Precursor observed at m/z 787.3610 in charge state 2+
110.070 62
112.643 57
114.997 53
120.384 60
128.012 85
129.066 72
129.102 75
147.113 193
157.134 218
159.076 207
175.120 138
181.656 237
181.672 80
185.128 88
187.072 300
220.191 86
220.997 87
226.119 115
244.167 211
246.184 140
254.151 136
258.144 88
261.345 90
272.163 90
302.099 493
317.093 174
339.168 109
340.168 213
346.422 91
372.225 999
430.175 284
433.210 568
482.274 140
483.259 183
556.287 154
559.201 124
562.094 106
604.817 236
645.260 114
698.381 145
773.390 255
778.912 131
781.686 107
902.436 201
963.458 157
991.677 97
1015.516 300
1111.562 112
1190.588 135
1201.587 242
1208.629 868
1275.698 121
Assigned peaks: 147.113 is y1+; 372.225 is y3+; 773.390 is y6+; 902.436 is y7+; 1015.516 is y8+; 1201.587 is y10+; 187.072 is b2+; 302.099 is b3+; 559.201 is b6+; 129.102 is y1-H2O+; 258.144 is y2-NH3+; 482.274 is y4-H2O+; 483.259 is y4-NH3+; 159.076 is a2+
Best match: DADAGELESWQPQK (prob. 0.99)
Mods: none
Molecular formula: C67H100N18O26
Monoisotopic mass: 1572.7056 Da
Explained intensity: 39%
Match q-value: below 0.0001
Taxon: Mycobacterium tuberculosis
Measured neutral mass: 1572.707 Da
Order taken from the database: D1-A2, G5-E6, S9-Q11, P12-Q13

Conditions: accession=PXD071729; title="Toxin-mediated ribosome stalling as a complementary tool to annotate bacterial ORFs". Source species: Mycobacterium tuberculosis H37Rv. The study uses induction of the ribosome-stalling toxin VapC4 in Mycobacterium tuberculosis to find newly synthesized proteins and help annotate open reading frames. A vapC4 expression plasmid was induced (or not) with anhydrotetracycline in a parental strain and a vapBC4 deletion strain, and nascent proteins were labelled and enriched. Cleaved with trypsin. Note that the instrument was Orbitrap Eclipse.